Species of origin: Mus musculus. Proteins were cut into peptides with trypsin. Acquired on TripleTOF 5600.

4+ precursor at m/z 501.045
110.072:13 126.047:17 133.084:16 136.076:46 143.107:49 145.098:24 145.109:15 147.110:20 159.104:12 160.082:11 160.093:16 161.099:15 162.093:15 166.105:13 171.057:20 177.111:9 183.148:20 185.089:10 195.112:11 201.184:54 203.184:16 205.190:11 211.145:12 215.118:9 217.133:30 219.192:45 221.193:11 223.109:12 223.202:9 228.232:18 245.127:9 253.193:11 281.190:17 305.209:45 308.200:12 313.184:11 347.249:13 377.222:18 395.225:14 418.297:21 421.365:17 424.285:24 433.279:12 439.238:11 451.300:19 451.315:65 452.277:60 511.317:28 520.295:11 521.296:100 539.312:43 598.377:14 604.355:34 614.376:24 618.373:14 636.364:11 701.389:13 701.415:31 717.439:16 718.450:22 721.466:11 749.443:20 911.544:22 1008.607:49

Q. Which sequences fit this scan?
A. (itraq8)-FSPIPFPPLSYK(itraq8), secure, 99%

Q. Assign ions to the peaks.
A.
136.076  immonium Y
305.209  intact tag
395.225  SPIP internal
424.285  a1
451.315  y1
452.277  b1
511.317  a2
521.296  b2-H2O
539.312  b2
614.376  y2
636.364  b3
701.415  y3
749.443  b4
911.544  y5
1008.607  y6

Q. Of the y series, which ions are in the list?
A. y1, y2, y3, y5 and y6.